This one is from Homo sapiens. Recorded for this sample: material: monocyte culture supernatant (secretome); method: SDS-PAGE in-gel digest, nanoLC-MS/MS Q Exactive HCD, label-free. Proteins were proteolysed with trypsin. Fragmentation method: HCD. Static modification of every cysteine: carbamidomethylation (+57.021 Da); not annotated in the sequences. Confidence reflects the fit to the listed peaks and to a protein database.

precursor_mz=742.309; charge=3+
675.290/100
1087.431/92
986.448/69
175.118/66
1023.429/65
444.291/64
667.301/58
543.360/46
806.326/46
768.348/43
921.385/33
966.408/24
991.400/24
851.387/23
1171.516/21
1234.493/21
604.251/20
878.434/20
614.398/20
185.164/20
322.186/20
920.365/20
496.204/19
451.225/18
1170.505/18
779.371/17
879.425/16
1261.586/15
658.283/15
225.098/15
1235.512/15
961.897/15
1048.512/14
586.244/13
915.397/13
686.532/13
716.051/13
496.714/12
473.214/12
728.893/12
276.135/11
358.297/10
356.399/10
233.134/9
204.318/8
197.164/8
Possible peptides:
#1 HSFTMAMNAFGDM[Oxidation]TSEEFR - 99%
Modifications: oxidation on M13 | Molecular formula: C94H137N25O32S3 | Theoretical neutral mass: 2223.9024 Da | Cleavages seen: 14 of 18 | Observed mass: 2223.905 Da | Stretches of unproven order: H1-S2, F3-T4, G11-D12, S15-E16
Fragment annotation: {"y1": 175.118, "y2": 322.186, "y3": 451.225, "y5": 667.301, "y6": 768.348, "y7": 915.397, "y9": 1087.431, "y10": 1234.493, "b2": 225.098, "b4": 473.214, "b5": 604.251, "b6": 675.290, "b7": 806.326, "b8": 920.365, "b9": 991.400, "b9 2+": 496.204, "y7-CH4SO": 851.387, "y8-CH4SO": 966.408, "y9-CH4SO": 1023.429, "y10-CH4SO": 1170.505, "b5-H2O": 586.244, "internal-AFG": 276.135, "y10-CH4SO isotope": 1171.516}